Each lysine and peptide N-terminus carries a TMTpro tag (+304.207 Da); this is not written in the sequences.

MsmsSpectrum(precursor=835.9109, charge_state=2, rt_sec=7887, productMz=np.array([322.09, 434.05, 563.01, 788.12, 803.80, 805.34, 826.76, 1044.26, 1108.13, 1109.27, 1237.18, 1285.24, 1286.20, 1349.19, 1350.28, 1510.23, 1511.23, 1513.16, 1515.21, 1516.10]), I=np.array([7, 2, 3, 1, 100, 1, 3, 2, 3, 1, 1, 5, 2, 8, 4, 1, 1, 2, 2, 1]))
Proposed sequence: EEPQWM[+15.9949]LDFR
Reliability: 0.90
Alternatives: none
Chemical formula: C69[13C]7H112N16[15N]2O22S; Theoretical neutral mass: 1669.8095 Da; Precursor error: -1.3 ppm; Share of listed intensity explained: 21%; Bonds covered: 4 of 9; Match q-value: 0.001
What each peak is: 322.09 y2 | 434.05 b1 | 563.01 b2 | 788.12 b4 | 826.76 precursor-H2O²⁺ | 1108.13 y8 | 1109.27 y8+i | 1349.19 b8 | 1350.28 b8+i

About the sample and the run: The sample analysed here came from Bacillus phage SPO1. Recorded for this sample: material: phage-infected cell lysate; extract: soluble protein after heat treatment (PISA); multiplexed conditions: buffer control, 3′3′-cGAMP 200 µM, 3′3′-cGG 200 µM; heat gradient 48–58 °C. Protease used: trypsin. The spectra come from Orbitrap Eclipse, and fragmentation was by CID. MS2 resolution: low (0.5 m/z tolerance).